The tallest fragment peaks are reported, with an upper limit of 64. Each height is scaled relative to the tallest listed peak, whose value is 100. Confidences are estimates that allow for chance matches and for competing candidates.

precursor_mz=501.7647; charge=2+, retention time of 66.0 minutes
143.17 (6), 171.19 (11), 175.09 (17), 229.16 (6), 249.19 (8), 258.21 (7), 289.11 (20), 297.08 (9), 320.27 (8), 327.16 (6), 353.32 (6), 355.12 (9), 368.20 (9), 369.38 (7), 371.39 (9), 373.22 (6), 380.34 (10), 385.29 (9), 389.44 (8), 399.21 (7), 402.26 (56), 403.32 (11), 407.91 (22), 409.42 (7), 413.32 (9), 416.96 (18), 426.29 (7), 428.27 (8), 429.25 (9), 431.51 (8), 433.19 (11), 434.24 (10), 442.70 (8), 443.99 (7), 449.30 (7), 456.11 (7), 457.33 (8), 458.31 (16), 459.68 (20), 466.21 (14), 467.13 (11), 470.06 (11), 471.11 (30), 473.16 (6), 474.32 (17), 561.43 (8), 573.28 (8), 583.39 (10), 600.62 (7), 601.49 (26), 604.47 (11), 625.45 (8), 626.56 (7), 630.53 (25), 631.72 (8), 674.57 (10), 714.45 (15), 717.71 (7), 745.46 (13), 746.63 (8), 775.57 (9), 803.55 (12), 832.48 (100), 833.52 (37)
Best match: GISDEVLNR
Conf.: 0.99
Calculated mass: 1001.5142 Da; Precursor error: +0.7 ppm; Matched intensity: 48%; Backbone bonds with an ion: 6 of 8; Observed mass: 1001.515 Da
Fragment matches:
832.48 → y7
402.26 → y3
833.52 → y7 M+1
601.49 → b6
630.53 → y5
289.11 → y2
416.96 → y7^2
175.09 → y1
714.45 → b7
745.46 → y6
403.32 → y3 M+1
171.19 → b2
583.39 → b6-18
385.29 → y3-17
631.72 → y5 M+1
573.28 → a6
258.21 → b3
143.17 → a2
373.22 → b4

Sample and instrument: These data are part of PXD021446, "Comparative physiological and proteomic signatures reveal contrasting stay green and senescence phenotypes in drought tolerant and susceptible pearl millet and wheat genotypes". Species listed for the study: Triticum aestivum and [Pennisetum] glaucum subsp. monodii. Recorded for this sample: extract: total protein, SDS-PAGE pre-fractionated, in-gel tryptic digest. Enzyme: trypsin. Acquisition: CID on LTQ Orbitrap Elite. Fragments were measured at unit resolution, so match them within 0.5 m/z.